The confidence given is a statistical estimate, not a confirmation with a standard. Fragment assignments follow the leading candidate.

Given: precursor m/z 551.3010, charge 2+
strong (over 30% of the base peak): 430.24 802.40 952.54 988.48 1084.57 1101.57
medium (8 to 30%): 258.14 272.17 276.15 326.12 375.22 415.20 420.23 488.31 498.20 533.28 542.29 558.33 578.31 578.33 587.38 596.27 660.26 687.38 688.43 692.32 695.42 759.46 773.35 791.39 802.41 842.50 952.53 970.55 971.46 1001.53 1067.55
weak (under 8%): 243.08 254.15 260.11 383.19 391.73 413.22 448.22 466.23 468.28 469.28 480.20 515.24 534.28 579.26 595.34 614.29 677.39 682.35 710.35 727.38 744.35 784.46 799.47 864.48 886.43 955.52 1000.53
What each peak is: y4 488.31, y3 375.22, precursor-H2O++ 542.29, b5-H2O 596.27, y2-H2O 258.14, y2 276.15, b6 727.38, b6-NH3 710.35, b5 614.29
Leading candidate: RNLDDLVEK
Estimated probability: 90%
Could also be: none
Mods: none; Elemental formula: C46H80N14O17; Theoretical neutral mass: 1100.5826 Da; Precursor mass error: +4.4 ppm; Bond coverage: 3 of 8; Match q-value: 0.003; From protein: Colicin V production protein CvpA (CCNA_01731, A0A0H3CA62); Species: Caulobacter vibrioides; Measured neutral mass: 1100.587 Da

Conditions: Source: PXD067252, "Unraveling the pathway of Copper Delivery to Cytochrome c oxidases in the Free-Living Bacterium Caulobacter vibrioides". Taxon: Caulobacter vibrioides NA1000. Sample details: strain: NA1000; material: whole cells. Digestion was done with trypsin. Which instrument? timsTOF Pro.